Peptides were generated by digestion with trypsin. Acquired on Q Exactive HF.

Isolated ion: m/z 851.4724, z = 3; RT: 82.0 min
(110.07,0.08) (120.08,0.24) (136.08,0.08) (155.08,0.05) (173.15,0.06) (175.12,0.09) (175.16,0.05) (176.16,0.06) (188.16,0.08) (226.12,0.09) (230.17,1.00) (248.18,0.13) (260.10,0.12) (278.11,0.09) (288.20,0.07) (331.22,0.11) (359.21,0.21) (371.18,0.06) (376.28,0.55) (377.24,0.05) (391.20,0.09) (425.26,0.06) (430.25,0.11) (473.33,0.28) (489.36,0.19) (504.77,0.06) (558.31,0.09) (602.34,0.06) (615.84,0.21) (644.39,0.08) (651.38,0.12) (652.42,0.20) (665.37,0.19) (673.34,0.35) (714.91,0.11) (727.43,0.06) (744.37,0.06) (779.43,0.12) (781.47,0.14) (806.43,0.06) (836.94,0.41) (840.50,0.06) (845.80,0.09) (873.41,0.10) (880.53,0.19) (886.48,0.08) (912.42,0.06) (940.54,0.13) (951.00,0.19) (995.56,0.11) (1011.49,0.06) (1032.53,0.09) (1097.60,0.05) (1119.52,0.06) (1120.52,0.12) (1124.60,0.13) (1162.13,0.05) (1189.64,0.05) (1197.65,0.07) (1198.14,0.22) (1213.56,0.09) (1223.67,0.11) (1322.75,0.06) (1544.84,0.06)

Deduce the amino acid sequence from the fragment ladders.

Precursor (3+) at m/z 851.4724: neutral mass 2551.395 Da.

For the y series, read from the C-terminus and start from water plus a proton (19.018):
y1 376.28: +357.26 = K(+229.16)
y2 489.36: +113.08 = L/I
y3 652.42: +163.06 = Y
y4 781.47: +129.05 = E
y5 880.53: +99.06 = V
y6 995.56: +115.03 = D
y7 1124.60: +129.04 = E
y8 1223.67: +99.07 = V
y9 1322.75: +99.08 = V
Between the last y ion and the whole peptide (MH+): 1229.65 = an unassigned stretch

b ladder as read from the N-terminus, with a proton (1.007) as the base:
b1 359.21: +358.20 = E with the terminal +229.16
b2 430.25: +71.04 = A
b3 558.31: +128.06 = Q
b4 673.34: +115.03 = D
b5 744.37: +71.03 = A
b6 873.41: +129.04 = E

Given the precursor mass, the b ion at 873.41 and the y ion at 1322.75 break bonds that are 357.25 apart: K(+229.16)

The spectrum is assigned to (+229.16)-EAQDAEK(+229.16)VVEDVEYLK(+229.16), calculated mass 2551.399 Da. Telling L from I takes more than these masses.

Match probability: 0.99
Annotated peaks: 230.17: intact tag; 376.28: y1; 836.94: b11^2; 673.34: b4; 615.84: b7^2; 359.21: b1; 652.42: y3; 665.37: b8^2; 880.53: y5; 951.00: b13^2; 489.36: y2; 781.47: y4; 1124.60: y7; 940.54: y12^2; 779.43: b10^2; 1223.67: y8; 995.56: y6; 714.91: b9^2; 331.22: a1; 430.25: b2; 873.41: b6; 845.80: parent-NH3^3; 1032.53: b14^2; 558.31: b3; 136.08: Imm-Y; 886.48: b12^2; 840.50: y10^2; 744.37: b5; 1322.75: y9; 1097.60: y15^2